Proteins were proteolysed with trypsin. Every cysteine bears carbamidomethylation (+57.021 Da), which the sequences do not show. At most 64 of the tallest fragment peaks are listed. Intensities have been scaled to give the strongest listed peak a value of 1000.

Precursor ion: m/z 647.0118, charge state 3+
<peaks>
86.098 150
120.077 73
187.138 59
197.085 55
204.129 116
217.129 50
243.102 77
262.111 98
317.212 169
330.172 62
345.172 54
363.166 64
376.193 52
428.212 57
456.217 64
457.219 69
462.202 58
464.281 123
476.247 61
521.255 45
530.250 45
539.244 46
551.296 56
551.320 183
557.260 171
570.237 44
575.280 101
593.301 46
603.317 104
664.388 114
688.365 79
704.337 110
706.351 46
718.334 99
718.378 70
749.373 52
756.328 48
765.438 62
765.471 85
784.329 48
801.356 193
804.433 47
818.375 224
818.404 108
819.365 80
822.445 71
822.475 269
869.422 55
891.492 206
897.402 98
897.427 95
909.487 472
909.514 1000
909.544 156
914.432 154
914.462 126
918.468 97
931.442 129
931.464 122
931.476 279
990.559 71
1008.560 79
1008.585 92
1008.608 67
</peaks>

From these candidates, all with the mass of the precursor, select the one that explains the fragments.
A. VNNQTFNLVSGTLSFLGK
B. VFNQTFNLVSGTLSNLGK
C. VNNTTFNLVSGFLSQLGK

Choice A, VNNQTFNLVSGTLSFLGK. b and y ions matched to peaks: 12 for A, 1 for B and 2 for C.

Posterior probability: 99%
Fragment annotation:
204.129 y2
317.212 y3
464.281 y4
551.320 y5
664.388 y6
765.438 y7
822.475 y8
909.514 y9
1008.560 y10
456.217 b4
557.260 b5
704.337 b6
818.375 b7
931.464 b8
891.492 y9-H2O
990.559 y10-H2O
539.244 b5-H2O
801.356 b7-NH3
914.432 b8-NH3
345.172 internal VSGT
363.166 internal TFN
476.247 internal TFNL
86.098 imm. L/I